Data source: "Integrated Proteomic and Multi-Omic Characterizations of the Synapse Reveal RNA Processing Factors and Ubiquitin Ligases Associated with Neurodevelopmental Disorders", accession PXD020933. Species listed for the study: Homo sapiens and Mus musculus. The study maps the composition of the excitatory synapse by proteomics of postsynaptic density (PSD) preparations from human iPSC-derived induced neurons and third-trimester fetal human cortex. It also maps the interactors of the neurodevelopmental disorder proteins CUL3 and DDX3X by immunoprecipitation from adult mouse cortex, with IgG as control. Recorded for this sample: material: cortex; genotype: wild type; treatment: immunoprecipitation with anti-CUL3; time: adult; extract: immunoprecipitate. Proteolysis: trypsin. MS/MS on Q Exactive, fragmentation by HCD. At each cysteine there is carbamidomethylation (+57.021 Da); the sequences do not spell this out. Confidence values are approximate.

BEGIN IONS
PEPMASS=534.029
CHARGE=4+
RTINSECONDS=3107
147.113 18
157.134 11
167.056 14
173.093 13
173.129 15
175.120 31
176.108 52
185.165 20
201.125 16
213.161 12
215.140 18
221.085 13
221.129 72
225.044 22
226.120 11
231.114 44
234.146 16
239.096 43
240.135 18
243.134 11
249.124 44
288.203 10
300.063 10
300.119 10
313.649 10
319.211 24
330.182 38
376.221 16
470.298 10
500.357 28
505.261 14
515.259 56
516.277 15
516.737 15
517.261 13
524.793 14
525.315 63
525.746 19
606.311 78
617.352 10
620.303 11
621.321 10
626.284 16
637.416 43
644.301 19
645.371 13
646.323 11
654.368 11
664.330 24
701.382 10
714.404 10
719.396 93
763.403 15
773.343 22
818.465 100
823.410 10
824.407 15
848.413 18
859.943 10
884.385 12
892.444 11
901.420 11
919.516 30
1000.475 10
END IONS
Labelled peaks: y1 (147.113), y2 (234.146), y5 (515.259), y6 (644.301), y7 (773.343), y9 (1000.475), y11 2+ (621.321), b2 (173.093), b5 (517.261), b6 (664.330), b7 (763.403), b8 (892.444), y5-H2O 2+ (249.124), y6-H2O (626.284), y6-H2O 2+ (313.649), y8-NH3 (884.385), b6-H2O (646.323), int VEKL (470.298)
Sequences that fit:
* ATDKTFVEKLVQEQ[Deamidated]GSHSK (prob. 99%)
Chemical formula: C92H149N25O33; Bonds covered: 11 of 18; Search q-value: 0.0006; Precursor neutral mass: 2132.087 Da; Residues the ladder does not order: A1-T2, D3-T5, K9-L10, V11-Q12, G15-H17